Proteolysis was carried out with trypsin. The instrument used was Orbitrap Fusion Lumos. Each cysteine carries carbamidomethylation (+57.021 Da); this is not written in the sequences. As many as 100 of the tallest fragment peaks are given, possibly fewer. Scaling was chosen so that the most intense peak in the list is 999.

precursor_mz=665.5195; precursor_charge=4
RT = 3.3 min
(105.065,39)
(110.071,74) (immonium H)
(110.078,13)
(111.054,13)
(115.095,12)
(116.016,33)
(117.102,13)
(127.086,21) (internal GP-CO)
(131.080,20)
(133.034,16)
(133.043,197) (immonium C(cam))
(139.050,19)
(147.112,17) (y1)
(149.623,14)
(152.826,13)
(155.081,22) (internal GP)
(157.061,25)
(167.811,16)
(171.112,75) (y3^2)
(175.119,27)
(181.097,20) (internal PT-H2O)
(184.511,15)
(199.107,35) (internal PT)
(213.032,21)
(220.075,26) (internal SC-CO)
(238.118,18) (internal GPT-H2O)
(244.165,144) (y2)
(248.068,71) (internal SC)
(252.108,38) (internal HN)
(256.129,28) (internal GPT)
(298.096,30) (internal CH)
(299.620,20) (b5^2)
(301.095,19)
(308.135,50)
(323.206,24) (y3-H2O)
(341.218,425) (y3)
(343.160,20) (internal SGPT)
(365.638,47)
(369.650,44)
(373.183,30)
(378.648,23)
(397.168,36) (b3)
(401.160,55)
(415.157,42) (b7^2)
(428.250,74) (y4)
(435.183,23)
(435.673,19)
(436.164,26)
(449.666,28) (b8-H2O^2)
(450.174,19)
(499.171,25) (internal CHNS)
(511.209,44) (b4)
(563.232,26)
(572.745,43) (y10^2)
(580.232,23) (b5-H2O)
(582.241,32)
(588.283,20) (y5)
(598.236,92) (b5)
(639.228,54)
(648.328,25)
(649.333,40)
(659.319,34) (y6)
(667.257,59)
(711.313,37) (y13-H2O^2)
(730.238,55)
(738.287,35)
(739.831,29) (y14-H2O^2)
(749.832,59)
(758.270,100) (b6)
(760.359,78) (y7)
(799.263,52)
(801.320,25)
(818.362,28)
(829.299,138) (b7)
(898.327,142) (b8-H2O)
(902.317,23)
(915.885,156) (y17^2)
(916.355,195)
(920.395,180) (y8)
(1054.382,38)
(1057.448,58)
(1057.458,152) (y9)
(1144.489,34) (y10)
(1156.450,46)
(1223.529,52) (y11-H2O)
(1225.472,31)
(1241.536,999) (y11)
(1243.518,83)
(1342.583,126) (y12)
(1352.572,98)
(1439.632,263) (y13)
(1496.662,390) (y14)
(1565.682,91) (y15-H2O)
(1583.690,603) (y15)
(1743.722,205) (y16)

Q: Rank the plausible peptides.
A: VCHNSCASCSGPTPSHCTACSPPK
Confidence in the match: confident, 99%

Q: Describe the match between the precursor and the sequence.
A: The deviation from the calculated m/z of 665.5198 is -0.5 ppm.